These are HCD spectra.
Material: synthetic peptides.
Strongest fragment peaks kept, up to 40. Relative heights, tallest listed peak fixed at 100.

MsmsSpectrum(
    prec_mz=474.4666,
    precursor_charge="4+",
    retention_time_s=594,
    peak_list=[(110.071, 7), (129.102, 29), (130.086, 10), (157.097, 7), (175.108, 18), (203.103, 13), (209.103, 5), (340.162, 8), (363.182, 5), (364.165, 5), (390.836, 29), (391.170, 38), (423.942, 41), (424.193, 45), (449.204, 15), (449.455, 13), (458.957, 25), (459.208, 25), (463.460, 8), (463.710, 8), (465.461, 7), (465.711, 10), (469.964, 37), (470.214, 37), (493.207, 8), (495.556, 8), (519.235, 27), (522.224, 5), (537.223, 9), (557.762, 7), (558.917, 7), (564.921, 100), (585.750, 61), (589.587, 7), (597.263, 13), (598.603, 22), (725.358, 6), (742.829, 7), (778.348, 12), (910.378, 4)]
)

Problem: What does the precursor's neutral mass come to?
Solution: The expression (m/z − 1.00728) × 4 evaluates to 1893.837 Da.

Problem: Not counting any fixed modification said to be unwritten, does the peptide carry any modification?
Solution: Yes, modified as follows: carbamidomethylation on C11 and carbamidomethylation on C14.

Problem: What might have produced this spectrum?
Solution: TTHAGEKPYEC[Carbamidomethyl]KEC[Carbamidomethyl]GK
Match confidence: confident

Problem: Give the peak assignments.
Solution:
y(14)^3	564.921
y(9)^2	585.750
y(14)^4 iso1	424.193
y(14)^4	423.942
y(6)^2	391.170
prec-NH3^4	470.214
prec-H2O^4	469.964
y(1)-H2O	129.102
y(9)^3	390.836
y(13)^3	519.235
y(15)^3	598.603
a(2)	175.108
y(15)^4	449.204
y(15)^4 iso1	449.455
b(6)	597.263
b(2)	203.103
y(13)^2	778.348
y(1)-NH3	130.086
y(8)^2	537.223
y(4)	493.207
y(12)^3	495.556
b(3)	340.162
imm(H)	110.071
y(12)^2	742.829
b(10)^2	557.762
b(7)	725.358
y(3)	364.165
int(HA)	209.103
b(7)^2	363.182
y(7)	910.378